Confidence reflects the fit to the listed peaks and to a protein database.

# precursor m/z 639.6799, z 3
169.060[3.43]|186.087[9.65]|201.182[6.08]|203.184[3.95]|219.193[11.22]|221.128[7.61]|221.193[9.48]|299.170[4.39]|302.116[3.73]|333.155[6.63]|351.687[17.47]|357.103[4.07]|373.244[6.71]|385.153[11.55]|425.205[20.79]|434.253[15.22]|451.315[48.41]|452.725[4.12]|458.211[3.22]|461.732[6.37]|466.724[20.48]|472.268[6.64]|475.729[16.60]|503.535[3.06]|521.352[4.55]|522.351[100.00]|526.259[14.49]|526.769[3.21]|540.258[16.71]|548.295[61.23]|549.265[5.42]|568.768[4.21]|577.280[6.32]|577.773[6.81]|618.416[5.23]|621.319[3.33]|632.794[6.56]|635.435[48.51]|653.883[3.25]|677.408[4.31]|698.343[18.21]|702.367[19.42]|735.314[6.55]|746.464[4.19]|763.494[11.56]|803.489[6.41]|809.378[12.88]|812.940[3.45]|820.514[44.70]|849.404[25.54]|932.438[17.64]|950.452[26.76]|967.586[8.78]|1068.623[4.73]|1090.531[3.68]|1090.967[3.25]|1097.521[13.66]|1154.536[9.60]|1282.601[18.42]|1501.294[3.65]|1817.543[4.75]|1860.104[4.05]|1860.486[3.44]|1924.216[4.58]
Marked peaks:
ion	m/z
y1	451.315
y2	522.351
y3	635.435
y4	763.494
y5	820.514
y6	967.586
y7	1068.623
b1	434.253
b2	548.295
b4	702.367
b5	849.404
b6	950.452
b7	1097.521
b8	1154.536
b9	1282.601
y3-NH3	618.416
y4-NH3	746.464
y5-NH3	803.489
b6-H2O	932.438
b8-CH4SO	1090.531
internal GQ	186.087
internal GQL	299.170
internal PGM[Oxidation]	302.116
internal FGQ	333.155
Peptide candidates: {"[iTRAQ8plex]-ENPGM[Oxidation]TFGQLAK[iTRAQ8plex]": 0.99}
Modifications: an iTRAQ 8-plex tag on the N-terminus, oxidation on M5 and an iTRAQ 8-plex tag on K12 | Precursor error: -5.6 ppm | Bond coverage: 10 of 11 | Observed mass: 1916.018 Da | Residues whose order the peaks leave open: P3-G4

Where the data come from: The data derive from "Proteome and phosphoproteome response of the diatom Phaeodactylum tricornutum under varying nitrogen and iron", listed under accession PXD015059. The biological material was derived from Phaeodactylum tricornutum. Sample details: material: cells; fraction: fraction 4. Measured on LTQ Orbitrap Velos.